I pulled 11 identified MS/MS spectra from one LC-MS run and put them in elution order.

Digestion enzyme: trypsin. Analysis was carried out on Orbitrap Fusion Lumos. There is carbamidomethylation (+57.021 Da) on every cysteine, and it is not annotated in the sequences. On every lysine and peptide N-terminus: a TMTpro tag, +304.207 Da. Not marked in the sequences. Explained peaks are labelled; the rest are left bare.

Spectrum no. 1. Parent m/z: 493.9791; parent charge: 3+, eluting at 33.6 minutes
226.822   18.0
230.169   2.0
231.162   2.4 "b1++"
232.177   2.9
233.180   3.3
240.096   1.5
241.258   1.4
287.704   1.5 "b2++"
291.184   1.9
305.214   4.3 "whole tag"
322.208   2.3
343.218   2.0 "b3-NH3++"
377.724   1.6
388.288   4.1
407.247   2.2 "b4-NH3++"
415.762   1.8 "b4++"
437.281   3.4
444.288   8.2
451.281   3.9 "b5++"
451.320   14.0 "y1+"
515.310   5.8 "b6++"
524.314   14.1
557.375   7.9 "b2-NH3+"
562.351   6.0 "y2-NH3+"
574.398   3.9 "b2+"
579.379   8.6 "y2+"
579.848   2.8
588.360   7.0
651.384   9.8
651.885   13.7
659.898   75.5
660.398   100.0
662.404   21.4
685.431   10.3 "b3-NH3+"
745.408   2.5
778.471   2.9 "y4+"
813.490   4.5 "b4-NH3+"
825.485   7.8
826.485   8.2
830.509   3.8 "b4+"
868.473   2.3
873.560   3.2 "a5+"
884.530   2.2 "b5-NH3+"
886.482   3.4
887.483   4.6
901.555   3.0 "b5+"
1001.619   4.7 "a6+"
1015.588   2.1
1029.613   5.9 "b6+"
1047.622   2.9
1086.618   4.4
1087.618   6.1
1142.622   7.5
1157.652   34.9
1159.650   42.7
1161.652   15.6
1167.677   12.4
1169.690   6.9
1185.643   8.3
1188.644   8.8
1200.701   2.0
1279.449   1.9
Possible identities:
1) RLQQAQK: high
2) LRQQAQK: very low
More than one peptide fits the precursor and some of the fragments.
Error: -1.6 ppm | Observed mass: 1478.915 Da

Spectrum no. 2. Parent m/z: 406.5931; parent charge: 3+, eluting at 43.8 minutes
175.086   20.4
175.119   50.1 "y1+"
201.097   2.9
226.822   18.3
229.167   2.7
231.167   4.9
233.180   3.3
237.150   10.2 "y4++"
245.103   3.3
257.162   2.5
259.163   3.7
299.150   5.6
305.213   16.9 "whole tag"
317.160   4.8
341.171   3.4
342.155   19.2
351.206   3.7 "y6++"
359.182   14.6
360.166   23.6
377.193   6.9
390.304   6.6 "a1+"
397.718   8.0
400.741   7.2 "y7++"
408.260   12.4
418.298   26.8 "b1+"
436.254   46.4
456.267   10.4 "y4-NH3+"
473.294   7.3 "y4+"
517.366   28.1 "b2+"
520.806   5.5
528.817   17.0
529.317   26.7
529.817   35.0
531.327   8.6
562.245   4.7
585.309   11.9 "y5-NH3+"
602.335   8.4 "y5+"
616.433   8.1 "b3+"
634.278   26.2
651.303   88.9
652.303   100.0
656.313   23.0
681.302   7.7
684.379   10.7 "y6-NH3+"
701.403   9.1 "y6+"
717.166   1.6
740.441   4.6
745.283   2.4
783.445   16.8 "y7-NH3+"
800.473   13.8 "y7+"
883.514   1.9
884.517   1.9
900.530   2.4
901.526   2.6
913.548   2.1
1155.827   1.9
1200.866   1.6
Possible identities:
1) IVVEAARR: very high
Error: -0.1 ppm | Observed mass: 1216.757 Da

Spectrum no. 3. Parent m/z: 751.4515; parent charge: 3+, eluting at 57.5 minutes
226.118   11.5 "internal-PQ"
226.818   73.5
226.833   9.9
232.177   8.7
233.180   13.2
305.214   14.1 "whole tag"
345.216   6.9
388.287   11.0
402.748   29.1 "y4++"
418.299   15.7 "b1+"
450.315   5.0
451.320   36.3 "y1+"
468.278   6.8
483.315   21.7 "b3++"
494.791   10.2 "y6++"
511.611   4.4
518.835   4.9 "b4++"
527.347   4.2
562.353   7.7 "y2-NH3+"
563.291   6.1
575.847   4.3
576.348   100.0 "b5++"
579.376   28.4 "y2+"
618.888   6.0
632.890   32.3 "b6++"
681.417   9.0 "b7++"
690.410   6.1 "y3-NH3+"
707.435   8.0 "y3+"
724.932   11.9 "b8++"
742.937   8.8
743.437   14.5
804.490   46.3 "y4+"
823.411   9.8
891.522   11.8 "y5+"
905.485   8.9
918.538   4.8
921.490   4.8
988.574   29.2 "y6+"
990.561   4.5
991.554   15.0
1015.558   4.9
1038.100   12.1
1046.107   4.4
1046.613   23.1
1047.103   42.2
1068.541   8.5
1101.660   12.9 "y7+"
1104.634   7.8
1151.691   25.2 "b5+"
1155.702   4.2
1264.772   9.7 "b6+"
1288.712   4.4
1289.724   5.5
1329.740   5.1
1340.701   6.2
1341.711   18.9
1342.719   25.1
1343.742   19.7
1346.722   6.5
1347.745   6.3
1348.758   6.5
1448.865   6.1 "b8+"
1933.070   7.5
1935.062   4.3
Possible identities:
1) IKDADLPSPQQK: very high
Error: -1.4 ppm | Observed mass: 2251.333 Da
Looks chimeric with: TASSGDYNKNQYYGITAGPAYR [z=4] - y5+ 563.291, b6+ 823.411, y9+ 905.485, y10+ 1068.541

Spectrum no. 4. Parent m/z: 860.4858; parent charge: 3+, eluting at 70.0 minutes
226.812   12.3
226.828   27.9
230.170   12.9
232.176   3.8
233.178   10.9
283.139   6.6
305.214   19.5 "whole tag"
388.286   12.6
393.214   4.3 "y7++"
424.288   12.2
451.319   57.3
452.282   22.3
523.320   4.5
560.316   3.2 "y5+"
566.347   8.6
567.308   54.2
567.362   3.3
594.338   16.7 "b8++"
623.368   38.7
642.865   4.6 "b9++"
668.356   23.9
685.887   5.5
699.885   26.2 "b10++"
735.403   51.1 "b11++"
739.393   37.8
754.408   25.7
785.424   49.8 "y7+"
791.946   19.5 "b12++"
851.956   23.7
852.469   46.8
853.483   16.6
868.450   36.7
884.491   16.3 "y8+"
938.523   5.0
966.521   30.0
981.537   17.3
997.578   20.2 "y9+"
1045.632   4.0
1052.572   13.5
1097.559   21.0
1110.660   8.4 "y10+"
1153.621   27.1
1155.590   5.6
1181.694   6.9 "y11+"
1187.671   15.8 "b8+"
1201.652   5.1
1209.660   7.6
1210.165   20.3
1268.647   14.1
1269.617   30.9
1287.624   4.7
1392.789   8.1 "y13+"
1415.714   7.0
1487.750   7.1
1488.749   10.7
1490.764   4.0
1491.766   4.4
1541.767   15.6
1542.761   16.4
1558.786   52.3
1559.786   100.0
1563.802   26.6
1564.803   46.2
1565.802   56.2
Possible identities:
1) ARLEEGLNPNAILVPQQGVTR: high
2) ARIDEGIQPNAILVPQQGVTR: very low
More than one peptide fits the precursor and some of the fragments.
Error: -6.2 ppm | Observed mass: 2578.436 Da
Looks chimeric with: FDTALNMGDK [z=2] - y1+ 451.319, y2+ 566.347, b2+ 567.308, y3+ 623.368, b3+ 668.356, b4+ 739.393, y4+ 754.408, y5+ 868.450, b6+ 966.521, y6+ 981.537, y7+ 1052.572, b7+ 1097.559, y8+ 1153.621, y9+ 1268.647

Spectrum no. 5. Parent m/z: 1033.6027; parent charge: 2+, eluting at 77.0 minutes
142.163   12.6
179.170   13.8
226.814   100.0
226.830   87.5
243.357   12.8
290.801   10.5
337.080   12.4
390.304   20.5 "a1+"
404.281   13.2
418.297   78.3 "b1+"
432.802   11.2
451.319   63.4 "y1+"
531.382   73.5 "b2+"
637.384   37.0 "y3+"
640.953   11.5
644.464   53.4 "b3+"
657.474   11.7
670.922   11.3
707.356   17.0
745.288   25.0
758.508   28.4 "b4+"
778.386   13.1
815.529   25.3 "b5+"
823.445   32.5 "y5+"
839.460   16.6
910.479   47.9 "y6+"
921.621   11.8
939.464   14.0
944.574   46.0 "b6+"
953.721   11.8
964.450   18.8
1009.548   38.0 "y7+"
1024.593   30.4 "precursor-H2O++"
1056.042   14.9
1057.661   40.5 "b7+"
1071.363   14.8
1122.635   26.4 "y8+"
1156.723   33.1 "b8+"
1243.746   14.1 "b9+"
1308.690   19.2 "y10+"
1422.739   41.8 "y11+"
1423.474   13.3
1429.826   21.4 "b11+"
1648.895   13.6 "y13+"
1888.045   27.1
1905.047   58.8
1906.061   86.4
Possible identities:
1) LLINGELVSGEGEK: very high
Error: -0.4 ppm | Observed mass: 2065.191 Da

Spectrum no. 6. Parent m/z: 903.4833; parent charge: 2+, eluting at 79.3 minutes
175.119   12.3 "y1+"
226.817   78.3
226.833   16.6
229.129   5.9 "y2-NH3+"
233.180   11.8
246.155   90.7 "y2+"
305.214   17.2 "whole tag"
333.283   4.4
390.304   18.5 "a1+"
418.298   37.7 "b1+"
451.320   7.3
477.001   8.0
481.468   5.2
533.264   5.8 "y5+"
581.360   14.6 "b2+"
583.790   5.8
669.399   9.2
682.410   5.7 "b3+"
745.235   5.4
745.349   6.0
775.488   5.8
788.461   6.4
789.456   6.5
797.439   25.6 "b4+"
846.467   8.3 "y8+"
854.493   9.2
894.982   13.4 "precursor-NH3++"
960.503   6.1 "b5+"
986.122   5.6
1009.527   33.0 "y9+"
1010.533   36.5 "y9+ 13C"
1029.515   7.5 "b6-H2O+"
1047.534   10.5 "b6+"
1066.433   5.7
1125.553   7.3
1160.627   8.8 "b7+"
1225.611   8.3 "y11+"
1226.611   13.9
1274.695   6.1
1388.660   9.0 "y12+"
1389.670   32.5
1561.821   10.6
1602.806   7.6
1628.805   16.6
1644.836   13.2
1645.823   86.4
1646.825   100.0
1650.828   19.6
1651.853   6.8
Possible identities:
1) LYTDYSLLTADAR: very high
Error: -0.6 ppm | Observed mass: 1804.952 Da

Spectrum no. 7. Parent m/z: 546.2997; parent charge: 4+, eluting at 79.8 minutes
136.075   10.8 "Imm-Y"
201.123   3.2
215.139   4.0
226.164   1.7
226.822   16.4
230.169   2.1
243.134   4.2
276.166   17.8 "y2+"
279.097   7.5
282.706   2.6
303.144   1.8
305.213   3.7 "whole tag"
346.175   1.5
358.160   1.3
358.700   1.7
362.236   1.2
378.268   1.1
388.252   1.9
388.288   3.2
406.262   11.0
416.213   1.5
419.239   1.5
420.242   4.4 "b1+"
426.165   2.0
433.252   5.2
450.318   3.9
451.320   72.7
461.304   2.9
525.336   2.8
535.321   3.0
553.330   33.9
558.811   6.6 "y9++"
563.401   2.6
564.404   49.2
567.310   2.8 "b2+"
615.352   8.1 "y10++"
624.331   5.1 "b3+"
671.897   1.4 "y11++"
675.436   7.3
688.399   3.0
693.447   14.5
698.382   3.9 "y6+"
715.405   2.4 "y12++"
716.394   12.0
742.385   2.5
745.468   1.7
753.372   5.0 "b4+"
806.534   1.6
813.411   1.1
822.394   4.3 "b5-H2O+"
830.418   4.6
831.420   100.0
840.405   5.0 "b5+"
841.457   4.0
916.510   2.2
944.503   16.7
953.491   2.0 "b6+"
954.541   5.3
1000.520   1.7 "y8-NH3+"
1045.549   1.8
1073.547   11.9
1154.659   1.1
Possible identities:
1) DFGESLLVYRPPIDTR: very high
Error: -2.6 ppm | Observed mass: 2181.170 Da

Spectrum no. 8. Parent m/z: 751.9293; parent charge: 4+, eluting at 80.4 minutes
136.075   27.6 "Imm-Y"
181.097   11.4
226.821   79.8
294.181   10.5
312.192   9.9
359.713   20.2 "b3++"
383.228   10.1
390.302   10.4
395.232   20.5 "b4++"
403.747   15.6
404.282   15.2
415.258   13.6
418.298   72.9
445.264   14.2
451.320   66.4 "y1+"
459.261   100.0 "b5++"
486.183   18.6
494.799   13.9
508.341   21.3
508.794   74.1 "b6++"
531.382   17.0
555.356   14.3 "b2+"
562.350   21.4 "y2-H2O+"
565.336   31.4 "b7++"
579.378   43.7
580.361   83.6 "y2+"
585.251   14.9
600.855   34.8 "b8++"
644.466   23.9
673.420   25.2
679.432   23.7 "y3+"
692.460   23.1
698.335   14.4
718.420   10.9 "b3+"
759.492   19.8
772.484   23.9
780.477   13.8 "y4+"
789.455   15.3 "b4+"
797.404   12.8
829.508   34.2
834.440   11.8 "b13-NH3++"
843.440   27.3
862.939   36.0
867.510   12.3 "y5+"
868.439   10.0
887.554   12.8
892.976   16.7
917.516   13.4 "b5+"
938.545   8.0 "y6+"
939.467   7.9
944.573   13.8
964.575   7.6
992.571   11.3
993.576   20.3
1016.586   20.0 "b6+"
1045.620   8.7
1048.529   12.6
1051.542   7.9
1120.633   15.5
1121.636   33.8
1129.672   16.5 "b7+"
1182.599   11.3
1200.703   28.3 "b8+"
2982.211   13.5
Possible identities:
1) HIYAQVIAPNGSEVLVAASTVEK: high
Error: -0.3 ppm | Observed mass: 3003.688 Da

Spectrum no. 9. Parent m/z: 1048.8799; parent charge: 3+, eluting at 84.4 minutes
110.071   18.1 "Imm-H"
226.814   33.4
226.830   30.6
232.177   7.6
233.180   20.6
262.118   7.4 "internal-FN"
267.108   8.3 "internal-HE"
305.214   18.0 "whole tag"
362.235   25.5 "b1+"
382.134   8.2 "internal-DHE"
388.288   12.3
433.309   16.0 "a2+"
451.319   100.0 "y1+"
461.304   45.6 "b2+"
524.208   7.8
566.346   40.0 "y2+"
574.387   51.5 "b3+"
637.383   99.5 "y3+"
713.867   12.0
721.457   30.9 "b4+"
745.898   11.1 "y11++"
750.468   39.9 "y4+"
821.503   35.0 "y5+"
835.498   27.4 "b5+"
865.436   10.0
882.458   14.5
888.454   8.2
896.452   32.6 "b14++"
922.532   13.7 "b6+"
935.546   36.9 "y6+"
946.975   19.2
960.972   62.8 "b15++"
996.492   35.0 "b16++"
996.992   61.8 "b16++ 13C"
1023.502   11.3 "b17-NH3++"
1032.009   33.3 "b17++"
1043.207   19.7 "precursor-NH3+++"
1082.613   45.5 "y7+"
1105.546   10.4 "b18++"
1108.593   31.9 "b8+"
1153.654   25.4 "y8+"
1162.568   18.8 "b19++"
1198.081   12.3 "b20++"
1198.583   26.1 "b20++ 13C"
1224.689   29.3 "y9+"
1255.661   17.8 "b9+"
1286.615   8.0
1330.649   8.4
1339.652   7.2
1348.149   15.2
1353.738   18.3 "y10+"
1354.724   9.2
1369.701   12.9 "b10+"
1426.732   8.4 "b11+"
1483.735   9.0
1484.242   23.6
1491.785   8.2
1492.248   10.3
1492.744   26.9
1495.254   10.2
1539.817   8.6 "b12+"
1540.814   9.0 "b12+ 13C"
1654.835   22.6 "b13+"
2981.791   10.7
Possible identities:
1) GVLFNSGEFNGLDHEAAFNAIADK: very high
Error: +0.2 ppm | Observed mass: 3143.618 Da

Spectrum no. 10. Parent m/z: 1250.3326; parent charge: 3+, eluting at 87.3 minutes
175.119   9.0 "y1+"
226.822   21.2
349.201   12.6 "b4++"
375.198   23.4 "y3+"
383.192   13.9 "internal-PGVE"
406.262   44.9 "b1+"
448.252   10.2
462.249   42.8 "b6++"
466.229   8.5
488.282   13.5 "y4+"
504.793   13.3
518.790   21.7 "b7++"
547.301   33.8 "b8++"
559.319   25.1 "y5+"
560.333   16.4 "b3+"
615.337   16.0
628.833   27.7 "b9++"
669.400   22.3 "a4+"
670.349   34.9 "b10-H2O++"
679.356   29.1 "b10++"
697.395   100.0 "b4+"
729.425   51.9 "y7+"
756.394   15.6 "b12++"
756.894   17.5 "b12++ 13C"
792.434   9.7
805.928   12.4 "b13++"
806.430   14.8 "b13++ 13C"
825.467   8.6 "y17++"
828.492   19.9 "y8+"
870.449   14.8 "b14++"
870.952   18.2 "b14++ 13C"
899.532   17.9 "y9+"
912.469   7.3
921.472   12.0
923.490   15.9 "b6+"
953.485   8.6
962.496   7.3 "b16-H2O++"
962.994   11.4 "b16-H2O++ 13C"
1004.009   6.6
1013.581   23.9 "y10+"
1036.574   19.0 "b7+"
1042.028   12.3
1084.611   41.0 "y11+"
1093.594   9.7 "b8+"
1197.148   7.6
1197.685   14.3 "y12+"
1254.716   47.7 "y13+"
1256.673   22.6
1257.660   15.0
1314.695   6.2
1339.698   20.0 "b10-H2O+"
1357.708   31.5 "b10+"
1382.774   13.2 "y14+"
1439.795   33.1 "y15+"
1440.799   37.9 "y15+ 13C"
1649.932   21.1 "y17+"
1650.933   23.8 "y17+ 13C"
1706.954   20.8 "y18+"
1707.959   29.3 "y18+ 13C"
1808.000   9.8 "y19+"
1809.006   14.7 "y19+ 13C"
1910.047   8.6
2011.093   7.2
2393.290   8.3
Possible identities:
1) TPGHPEIGYTPGVETTTGPLGQGLANAVGLAIAER: very high
Error: +0.1 ppm | Observed mass: 3747.976 Da

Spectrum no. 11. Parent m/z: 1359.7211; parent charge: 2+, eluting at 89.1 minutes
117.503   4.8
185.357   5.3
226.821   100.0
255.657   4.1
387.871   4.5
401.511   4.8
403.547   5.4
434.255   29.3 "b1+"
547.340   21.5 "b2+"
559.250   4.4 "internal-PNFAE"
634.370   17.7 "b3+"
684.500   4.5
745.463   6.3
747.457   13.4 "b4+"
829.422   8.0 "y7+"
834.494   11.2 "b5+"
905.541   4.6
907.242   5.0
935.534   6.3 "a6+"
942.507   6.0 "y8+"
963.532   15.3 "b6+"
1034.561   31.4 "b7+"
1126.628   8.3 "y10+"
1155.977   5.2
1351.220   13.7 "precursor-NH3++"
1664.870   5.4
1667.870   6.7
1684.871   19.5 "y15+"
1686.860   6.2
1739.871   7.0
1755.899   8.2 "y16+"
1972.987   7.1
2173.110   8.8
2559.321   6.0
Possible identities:
1) EISLSEAPNFAEAIINNQIQGR: high
Error: -1.2 ppm | Observed mass: 2717.428 Da